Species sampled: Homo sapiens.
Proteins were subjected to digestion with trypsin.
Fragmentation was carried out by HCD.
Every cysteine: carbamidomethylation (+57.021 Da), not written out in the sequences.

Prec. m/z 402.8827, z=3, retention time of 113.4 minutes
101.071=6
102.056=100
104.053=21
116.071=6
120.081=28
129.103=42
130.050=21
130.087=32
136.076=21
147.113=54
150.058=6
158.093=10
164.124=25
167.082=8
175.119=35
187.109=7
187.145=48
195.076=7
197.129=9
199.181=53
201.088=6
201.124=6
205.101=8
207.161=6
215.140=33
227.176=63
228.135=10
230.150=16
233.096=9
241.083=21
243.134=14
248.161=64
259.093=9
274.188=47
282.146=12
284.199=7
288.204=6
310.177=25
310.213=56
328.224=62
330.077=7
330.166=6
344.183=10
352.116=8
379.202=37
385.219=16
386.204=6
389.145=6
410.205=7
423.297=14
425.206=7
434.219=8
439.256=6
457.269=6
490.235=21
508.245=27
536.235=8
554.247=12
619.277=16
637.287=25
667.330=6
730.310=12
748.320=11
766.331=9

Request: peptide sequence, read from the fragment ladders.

The precursor m/z of 402.8827 at charge 3+ translates to a neutral mass of 1205.626 Da.

From a start of water plus a proton (19.018), the y ions read from the C-terminal end:
y1 147.113: +128.095 = K
y2 248.161: +101.048 = T
y3 379.202: +131.041 = M
y4 508.245: +129.043 = E
y5 637.287: +129.042 = E
y6 766.331: +129.044 = E
The last y ion falls 440.30 short of MH+, which corresponds to an open gap

Starting from a proton (1.007), the b series reads from the N-terminus:
b2 227.176: +226.169 = tentatively L/I + L/I
b3 328.224: +101.048 = T

Joining the ladders at b 328.224 and y 766.331: 113.09 = L/I

Sequence with mass gaps: <226.169>TLEEEMTK. L = Leu or Ile.

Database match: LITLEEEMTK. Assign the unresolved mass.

226.169 = LI (calculated 226.168)
Calculated mass 1205.621 Da; observed 1205.626 Da.

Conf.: confident, 99%
Marked peaks: y1 147.113, y2 248.161, y3 379.202, y4 508.245, y5 637.287, y6 766.331, b2 227.176, b3 328.224, y1-H2O 129.103, y1-NH3 130.087, y2-H2O 230.150, y2-NH3++ 116.071, y4-H2O 490.235, y5-H2O 619.277, y6-H2O 748.320, b3-H2O 310.213, b4-H2O 423.297, a2 199.181, int. IT-CO 187.145, int. IT-H2O 197.129, int. MT-CO 205.101, int. IT 215.140, int. MT 233.096, int. EE-H2O 241.083, int. LE 243.134, int. EE 259.093, int. TLE 344.183, int. ITLE 457.269, imm E 102.056, imm M 104.053